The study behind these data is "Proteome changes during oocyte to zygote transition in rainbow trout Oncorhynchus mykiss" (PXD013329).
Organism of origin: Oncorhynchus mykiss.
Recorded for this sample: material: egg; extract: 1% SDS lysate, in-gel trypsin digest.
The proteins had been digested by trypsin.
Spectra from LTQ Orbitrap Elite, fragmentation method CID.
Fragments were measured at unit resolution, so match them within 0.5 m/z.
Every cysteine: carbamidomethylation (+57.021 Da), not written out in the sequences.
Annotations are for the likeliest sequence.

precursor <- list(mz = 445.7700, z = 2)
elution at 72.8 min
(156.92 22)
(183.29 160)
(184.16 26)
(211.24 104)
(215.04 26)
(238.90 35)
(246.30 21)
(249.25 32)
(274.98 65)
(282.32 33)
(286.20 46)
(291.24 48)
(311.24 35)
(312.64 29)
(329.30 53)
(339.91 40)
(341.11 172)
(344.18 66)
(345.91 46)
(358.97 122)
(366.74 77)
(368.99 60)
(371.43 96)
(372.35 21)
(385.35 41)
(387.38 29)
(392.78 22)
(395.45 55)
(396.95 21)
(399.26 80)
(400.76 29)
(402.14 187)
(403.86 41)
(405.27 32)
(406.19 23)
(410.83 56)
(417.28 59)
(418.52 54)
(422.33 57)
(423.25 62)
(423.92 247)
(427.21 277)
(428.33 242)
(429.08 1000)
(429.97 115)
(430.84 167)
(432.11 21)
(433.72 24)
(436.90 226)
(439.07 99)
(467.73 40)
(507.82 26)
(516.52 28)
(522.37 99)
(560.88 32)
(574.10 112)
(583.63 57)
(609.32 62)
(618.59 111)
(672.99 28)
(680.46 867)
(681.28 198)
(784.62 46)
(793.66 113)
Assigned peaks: [(183.29, "a2"), (211.24, "b2"), (246.30, "y2"), (282.32, "b3"), (436.90, "prec-H2O++"), (522.37, "y4"), (609.32, "y5"), (680.46, "y6"), (681.28, "y6 isotope"), (793.66, "y7")]
Top hit: PLASIYVK
Est. probability: 90%
Precursor error: -2.1 ppm | Cleavages seen: 5 of 7 | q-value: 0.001 | Precursor neutral mass: 889.525 Da